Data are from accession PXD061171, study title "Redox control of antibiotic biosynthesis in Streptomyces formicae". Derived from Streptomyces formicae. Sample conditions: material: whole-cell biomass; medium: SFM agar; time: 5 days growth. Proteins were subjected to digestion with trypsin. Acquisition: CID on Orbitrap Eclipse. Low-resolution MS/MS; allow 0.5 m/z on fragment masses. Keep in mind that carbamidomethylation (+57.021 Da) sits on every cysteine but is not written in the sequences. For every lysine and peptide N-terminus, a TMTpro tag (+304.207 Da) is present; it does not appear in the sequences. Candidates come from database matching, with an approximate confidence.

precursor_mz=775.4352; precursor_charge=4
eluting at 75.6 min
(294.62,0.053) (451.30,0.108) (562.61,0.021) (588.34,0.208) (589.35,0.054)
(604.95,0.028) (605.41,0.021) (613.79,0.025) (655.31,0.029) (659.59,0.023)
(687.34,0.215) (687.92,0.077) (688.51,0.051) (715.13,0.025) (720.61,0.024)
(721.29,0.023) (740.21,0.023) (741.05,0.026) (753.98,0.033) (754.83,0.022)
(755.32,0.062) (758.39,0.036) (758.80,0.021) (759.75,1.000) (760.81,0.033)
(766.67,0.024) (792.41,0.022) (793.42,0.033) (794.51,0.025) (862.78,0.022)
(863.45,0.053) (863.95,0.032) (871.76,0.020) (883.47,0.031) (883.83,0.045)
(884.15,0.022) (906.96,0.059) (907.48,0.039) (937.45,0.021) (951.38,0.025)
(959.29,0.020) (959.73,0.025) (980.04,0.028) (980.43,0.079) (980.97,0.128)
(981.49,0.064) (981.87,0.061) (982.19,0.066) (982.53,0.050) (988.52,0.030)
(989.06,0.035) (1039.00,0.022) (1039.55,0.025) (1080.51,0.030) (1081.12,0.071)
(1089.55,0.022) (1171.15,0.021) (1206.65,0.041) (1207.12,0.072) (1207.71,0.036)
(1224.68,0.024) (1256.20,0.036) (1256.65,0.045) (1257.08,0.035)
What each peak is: 451.30: y1+ +K; 588.34: y2+ +H; 687.34: y3+ +V; 906.96: b11++; 988.52: b12++ +Y; 1039.00: b13++ +T; 1089.55: b14++ +T; 1171.15: b15++ +Y; 1206.65: b16++ +A; 1256.20: b17++ +V; 589.35: y2+ M+1
Proposed sequence: LNM(ox)DKFPLTGAYTTYAVHK
Assignment confidence: secure
Modified residues: oxidation on M3 | Molecular formula: C124[13C]21H227N27[15N]6O38S | Calculated monoisotopic mass: 3097.7092 Da | Precursor error: +0.8 ppm | Share of listed intensity explained: 22% | Bonds covered: 8 of 18 | Protein match: Alkaline phosphatase (KY5_4199c, A0A291QCJ4) | Taxon: Streptomyces formicae | Observed mass: 3097.712 Da | Stretches of unproven order: L1-A11